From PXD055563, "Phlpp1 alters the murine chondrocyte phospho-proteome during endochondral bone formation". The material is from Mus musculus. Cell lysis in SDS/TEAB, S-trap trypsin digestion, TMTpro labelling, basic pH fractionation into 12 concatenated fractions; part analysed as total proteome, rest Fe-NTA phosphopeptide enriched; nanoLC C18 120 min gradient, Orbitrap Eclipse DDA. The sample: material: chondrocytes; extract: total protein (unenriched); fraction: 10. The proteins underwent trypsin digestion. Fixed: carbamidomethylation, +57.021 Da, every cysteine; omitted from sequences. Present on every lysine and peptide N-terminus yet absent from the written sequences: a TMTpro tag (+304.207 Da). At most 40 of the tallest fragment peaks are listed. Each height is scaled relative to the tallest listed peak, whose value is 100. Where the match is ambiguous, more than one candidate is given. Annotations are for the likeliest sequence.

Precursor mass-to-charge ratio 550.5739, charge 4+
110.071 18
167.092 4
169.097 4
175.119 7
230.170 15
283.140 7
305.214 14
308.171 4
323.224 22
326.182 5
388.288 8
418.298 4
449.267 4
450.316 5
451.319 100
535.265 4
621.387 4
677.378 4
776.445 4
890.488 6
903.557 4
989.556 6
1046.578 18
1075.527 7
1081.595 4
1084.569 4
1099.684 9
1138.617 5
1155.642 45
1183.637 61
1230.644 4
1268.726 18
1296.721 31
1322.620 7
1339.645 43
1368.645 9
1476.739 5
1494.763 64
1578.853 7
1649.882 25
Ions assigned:
- y_1 +K, 451.319
- y_7, 903.557
- b_5, 776.445
- b_6 +N, 890.488
- b_7 +V, 989.556
- b_8 +G, 1046.578
- b_9 +H, 1183.637
- b_10 +L, 1296.721
- b_14, 1578.853
- b_15 +A, 1649.882
- a_9, 1155.642
- a_10, 1268.726
- int PA, 169.097
- int PAGG, 283.140
- int GHL, 308.171
- imm(H), 110.071
- whole tag, 305.214
Top hit: VGSLDNVGHLPAGGAVK - 0.99
Formula: C85[13C]14H165N23[15N]4O28 | Monoisotopic mass: 2198.2668 Da | Precursor error: -0.2 ppm | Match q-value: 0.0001 | From protein: Microtubule-associated protein 4 (Map4, P27546) | Observed mass: 2198.266 Da